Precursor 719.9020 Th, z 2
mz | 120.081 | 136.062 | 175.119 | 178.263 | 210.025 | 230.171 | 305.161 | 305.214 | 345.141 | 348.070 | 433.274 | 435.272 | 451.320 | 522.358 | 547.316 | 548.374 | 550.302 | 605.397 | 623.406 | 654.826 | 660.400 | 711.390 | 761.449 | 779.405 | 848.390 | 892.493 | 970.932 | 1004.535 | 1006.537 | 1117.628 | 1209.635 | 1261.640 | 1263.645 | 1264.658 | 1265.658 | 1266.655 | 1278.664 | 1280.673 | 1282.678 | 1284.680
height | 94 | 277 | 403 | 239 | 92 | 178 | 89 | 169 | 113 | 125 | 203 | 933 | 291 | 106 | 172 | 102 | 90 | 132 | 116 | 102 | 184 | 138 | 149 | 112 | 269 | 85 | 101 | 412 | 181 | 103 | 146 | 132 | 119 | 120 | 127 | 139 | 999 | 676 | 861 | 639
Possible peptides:
* (+304.21)-QNLTQDLFR - 0.99
Chemical formula: C57[13C]7H104N16[15N]2O19 | Precursor error: -0.4 ppm | Explained intensity: 37% | Source protein: 3-hydroxyisobutyryl-CoA hydrolase, mitochondrial (Hibch, Q8QZS1) | Protein positions: 110-118 | Species: Mus musculus
What each peak is:
120.081  imm F
175.119  y1
305.161  y2-NH3
305.214  intact tag
345.141  int TQD
433.274  b1
435.272  y3
547.316  b2
550.302  y4
660.400  b3
711.390  p-NH3(2+)
761.449  b4
779.405  y6
892.493  y7
1004.535  b6
1006.537  y8
1117.628  b7

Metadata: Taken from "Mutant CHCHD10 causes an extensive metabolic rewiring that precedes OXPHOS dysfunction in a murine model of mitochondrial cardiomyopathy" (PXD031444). The sample was sourced from Mus musculus. Proteolysis: trypsin. Spectra were acquired by HCD fragmentation; the instrument was Orbitrap Fusion Lumos.